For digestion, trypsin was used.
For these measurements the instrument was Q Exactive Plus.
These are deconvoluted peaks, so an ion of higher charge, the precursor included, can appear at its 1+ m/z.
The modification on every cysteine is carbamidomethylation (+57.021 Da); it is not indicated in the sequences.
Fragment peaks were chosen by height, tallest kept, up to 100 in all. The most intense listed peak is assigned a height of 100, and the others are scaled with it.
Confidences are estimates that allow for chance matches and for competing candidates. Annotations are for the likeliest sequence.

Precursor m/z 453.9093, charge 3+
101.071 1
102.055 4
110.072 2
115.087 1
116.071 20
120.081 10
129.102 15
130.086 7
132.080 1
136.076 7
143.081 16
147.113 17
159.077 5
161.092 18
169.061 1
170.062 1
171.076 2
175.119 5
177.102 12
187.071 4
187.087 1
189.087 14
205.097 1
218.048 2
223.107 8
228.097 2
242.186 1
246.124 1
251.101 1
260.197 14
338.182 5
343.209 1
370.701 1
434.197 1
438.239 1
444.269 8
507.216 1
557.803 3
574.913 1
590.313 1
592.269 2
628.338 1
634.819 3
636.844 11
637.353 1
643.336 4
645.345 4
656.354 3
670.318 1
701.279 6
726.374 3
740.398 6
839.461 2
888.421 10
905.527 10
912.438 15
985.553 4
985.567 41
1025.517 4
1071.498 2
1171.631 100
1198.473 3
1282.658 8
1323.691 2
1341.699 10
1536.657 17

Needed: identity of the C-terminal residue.
Lysine (K).

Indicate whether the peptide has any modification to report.
No, nothing to report.

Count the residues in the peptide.
12 residues long.

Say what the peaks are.
E immonium	102.055
y1-H2O	129.102
y1-NH3	130.086
y1	147.113
int(TG)	159.077
a2	161.092
int(GE-H2O)	169.061
b2-H2O	171.076
int(GE)	187.071
b2	189.087
b3-H2O	228.097
y2-H2O	242.186
y2	260.197
y9++	557.803
y11++	636.844
int(PTREIE)	726.374
y8	985.567
y10	1171.631

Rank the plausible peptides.
1. STGEPTREIELK | 0.99

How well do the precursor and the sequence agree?
The theoretical m/z is 453.9087, which gives an error of +1.4 ppm.